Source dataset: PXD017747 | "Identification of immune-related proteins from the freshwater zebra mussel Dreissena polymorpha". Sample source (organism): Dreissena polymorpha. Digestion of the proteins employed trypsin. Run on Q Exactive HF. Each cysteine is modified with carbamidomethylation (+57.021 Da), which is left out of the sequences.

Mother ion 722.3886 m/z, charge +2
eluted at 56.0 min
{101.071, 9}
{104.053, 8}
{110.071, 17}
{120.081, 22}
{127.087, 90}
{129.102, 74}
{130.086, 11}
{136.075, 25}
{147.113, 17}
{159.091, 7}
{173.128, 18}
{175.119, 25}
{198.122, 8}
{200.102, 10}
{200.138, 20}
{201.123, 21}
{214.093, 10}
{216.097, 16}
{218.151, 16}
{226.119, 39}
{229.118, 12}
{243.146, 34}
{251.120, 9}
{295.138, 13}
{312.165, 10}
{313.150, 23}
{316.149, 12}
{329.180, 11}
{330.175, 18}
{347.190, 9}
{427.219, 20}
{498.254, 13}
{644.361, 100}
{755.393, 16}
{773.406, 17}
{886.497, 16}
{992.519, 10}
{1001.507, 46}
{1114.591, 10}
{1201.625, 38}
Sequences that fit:
1) AK(carb)SIDLEPSLEAK - 0.85
2) (carb)-AKSIDLEPSLEAK - 0.05
These differ only in where the modification sits.
Modified residues: carbamylation on K2 | Molecular formula: C62H106N16O23 | Bonds covered: 9 of 12 | Neutral mass: 1442.763 Da | Residues whose order the peaks leave open: A1-K2, P8-L10
Peak annotations (top candidate):
129.102  y1-H2O+
130.086  y1-NH3+
147.113  y1+
200.138  y2-H2O+
201.123  y2-NH3+
218.151  y2+
226.119  b2-NH3+
229.118  int. ID
243.146  b2+
312.165  b3-H2O+
313.150  b3-NH3+
316.149  int. SID
329.180  y3-H2O+
330.175  b3+
347.190  y3+
427.219  int. LEPS
498.254  int. PSLEA
644.361  y6+
755.393  y7-H2O+
773.406  y7+
886.497  y8+
1001.507  y9+
1114.591  y10+
1201.625  y11+